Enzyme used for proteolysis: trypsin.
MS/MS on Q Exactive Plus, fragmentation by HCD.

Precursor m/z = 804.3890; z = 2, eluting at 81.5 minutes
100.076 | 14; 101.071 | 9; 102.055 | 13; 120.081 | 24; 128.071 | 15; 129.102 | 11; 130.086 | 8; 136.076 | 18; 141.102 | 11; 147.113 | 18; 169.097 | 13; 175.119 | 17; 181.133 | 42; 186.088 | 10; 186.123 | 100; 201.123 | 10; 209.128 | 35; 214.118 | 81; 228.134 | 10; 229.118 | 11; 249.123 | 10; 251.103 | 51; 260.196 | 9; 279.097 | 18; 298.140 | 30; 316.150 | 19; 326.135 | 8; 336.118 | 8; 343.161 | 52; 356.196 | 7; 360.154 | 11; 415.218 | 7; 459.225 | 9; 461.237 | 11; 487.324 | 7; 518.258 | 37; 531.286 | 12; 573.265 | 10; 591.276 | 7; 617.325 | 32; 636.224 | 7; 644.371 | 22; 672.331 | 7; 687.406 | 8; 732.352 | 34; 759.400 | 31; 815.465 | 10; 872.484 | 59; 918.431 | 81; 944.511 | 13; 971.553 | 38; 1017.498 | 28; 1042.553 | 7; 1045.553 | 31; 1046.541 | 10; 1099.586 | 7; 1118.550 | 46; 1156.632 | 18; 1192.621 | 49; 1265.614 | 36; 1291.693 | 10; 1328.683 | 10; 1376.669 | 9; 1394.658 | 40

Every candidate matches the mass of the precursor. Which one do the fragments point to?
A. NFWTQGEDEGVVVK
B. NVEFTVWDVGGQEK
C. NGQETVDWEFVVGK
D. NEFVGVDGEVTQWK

The answer is B. The b and y ion matches total 1 for A, 13 for B, 1 for C and 2 for D.

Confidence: 99%
Matched peaks:
ion	m/z
imm Q	101.07
imm E	102.06
imm F	120.08
y1-H2O+	129.10
y1-NH3+	130.09
y1+	147.11
internal GQ	186.09
a2+	186.12
internal TV	201.12
b2+	214.12
internal VE	229.12
internal FT	249.12
b3-NH3+	326.14
b3+	343.16
y4+	461.24
y5+	518.26
b5-H2O+	573.27
b5+	591.28
y6+	617.33
b6-H2O+	672.33
y7+	732.35
y8+	918.43
y9+	1017.50
y10+	1118.55
y11+	1265.61
y12+	1394.66